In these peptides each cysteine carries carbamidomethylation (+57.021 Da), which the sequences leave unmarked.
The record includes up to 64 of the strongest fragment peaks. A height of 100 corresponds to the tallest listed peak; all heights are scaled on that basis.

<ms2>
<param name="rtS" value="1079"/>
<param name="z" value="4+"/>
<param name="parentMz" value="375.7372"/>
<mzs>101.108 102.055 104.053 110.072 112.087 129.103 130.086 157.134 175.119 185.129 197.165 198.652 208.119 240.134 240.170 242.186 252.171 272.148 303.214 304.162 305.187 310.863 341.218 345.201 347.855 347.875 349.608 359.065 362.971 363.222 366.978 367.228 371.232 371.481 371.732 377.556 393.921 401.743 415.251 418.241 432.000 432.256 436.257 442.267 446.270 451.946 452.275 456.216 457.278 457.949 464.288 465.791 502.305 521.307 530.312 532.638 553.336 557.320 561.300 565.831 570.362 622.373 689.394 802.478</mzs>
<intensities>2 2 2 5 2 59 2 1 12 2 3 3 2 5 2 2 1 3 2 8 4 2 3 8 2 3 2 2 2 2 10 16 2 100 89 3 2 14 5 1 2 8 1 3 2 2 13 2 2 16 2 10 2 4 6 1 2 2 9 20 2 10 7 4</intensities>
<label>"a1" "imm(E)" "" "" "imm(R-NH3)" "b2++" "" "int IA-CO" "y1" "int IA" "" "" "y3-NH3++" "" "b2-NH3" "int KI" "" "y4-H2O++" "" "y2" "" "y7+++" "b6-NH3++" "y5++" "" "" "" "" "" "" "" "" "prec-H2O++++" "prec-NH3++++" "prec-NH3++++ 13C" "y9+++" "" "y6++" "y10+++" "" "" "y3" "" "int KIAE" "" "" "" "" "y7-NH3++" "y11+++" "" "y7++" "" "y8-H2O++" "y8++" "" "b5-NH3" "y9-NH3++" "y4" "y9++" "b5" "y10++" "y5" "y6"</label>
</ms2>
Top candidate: KKIAEKIKEKER 0.99
Molecular formula: C66H122N20O19; Calculated mass: 1498.9195 Da; Explained intensity: 82%; Bonds covered: 11 of 11; Protein match: Eukaryotic translation initiation factor 3 subunit J (EIF3J, O75822); Location: 75-86; Taxon: Homo sapiens; Precursor neutral mass: 1498.920 Da

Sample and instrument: Taxon: Homo sapiens. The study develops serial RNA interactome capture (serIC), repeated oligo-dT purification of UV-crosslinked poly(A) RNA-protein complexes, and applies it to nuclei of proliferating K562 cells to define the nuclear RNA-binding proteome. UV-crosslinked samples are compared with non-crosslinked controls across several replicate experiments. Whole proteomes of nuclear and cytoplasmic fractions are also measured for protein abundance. Experimental condition: strain: K562; material: cytoplasmic fraction; extract: total protein; method: nanoLC-MS/MS Q Exactive Plus, data-dependent; fraction: unfractionated. Digested with trypsin. Tandem mass spectra were obtained by HCD.